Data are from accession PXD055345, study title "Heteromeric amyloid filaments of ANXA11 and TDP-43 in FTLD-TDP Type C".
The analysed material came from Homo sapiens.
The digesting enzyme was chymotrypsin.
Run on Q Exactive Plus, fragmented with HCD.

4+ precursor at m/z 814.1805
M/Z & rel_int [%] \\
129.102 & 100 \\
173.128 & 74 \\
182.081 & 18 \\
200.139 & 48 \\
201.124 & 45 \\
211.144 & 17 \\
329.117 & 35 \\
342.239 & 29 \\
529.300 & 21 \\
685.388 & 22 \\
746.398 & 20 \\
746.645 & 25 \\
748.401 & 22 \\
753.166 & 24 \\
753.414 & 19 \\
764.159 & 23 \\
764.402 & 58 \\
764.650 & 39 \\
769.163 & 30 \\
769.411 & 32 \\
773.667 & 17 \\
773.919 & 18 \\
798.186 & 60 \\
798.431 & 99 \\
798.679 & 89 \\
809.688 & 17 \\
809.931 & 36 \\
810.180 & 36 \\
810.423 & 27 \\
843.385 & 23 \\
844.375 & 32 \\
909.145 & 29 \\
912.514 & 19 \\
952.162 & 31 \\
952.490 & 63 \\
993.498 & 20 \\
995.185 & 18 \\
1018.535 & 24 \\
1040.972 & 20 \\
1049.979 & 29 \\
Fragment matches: 182.081: y1; 329.117: y2; 843.385: y7; 993.498: y18++; 909.145: y26+++; 952.162: y27+++; 1018.535: y29+++; 201.124: b2; 529.300: b5; 685.388: b7; 912.514: b10; 173.128: a2; 798.186: prec-CH4SO++++; 809.931: prec-NH3++++; 798.431: prec-CH4SO++++ 13C; 798.679: prec-CH4SO++++ 13C2; 810.180: prec-NH3++++ 13C; 952.490: y27+++ 13C
Candidate peptides:
- SIAKEGVVGAVEKTKQGVTEAAEKTKEGVM(ox)Y (0.90)
Molecular formula: C140H237N37O49S
Calculated mass: 3252.6912 Da
Error: +0.5 ppm
Intensity explained: 53%
Backbone bonds with an ion: 9 of 30
Protein match: Gamma-synuclein (SNCG, O76070)
Residues: 9-39